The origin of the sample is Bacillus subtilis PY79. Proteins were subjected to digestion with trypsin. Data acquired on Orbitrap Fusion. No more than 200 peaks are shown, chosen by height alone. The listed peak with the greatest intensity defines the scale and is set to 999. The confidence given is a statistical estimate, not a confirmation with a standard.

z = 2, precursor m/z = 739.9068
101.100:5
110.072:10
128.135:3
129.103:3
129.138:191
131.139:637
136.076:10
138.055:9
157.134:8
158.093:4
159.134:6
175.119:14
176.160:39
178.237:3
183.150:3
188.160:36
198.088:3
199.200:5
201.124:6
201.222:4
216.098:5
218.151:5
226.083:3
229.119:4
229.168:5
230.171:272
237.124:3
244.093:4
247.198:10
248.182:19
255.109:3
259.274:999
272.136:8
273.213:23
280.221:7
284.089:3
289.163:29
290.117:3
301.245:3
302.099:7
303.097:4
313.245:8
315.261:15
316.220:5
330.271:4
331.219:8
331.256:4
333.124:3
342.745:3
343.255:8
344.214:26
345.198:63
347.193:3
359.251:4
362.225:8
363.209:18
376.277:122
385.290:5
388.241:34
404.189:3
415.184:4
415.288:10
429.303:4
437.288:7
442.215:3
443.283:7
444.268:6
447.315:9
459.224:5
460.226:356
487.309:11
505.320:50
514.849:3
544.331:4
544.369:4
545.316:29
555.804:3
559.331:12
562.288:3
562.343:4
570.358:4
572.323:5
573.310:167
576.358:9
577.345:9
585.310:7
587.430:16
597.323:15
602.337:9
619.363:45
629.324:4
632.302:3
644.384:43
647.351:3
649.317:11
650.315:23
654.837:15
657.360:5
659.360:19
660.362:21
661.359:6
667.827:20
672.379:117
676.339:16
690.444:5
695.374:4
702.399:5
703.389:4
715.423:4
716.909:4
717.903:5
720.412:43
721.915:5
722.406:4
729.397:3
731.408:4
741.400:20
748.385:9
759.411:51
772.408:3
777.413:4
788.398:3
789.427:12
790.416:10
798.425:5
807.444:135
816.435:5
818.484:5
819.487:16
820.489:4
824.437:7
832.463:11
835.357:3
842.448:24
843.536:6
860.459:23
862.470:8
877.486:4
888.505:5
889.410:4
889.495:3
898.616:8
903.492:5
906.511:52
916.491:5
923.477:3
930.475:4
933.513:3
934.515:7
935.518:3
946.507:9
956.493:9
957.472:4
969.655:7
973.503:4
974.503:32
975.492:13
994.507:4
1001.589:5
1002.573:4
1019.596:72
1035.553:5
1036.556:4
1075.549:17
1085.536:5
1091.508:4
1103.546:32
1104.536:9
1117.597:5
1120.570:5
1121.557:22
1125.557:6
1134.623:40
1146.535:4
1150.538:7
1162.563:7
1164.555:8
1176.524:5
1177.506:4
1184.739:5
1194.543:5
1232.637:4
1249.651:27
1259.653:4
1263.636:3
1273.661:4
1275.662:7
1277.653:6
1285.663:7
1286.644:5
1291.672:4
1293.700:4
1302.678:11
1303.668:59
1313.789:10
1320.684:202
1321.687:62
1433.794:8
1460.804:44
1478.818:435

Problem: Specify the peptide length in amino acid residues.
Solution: Residue count: 9.

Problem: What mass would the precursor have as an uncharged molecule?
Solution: It is 1477.799 Da, since (m/z − 1.00728) × 2 gives that value.

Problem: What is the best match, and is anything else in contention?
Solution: (tmt)-DDLVSTNEK(tmt), 99%

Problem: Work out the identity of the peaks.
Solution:
128.135: tag reporter
129.138: tag reporter
131.139: tag reporter
230.171: whole tag
345.198: b1
359.251: y1-NH3
376.277: y1
442.215: b2-H2O
460.226: b2
487.309: y2-H2O
505.320: y2
545.316: a3
573.310: b3
602.337: y3-NH3
619.363: y3
644.384: a4
672.379: b4
702.399: y4-H2O
703.389: y4-NH3
720.412: y4
759.411: b5
789.427: y5-H2O
790.416: y5-NH3
807.444: y5
832.463: a6
842.448: b6-H2O
860.459: b6
888.505: y6-H2O
906.511: y6
946.507: a7
956.493: b7-H2O
957.472: b7-NH3
974.503: b7
1001.589: y7-H2O
1002.573: y7-NH3
1019.596: y7
1075.549: a8
1085.536: b8-H2O
1103.546: b8
1117.597: y8-NH3
1134.623: y8
1478.818: prec

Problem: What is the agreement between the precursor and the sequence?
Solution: The mass error is -2.7 ppm, as the calculated m/z is 739.9088.

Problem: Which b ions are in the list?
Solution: b1, b2, b3, b4, b5, b6, b7 and b8.

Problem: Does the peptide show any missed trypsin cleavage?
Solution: Count: 0.

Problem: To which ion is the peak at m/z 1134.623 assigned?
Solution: That's y8 at m/z 1134.623, in other words the last 8 residues (DLVSTNEK), charge 1+.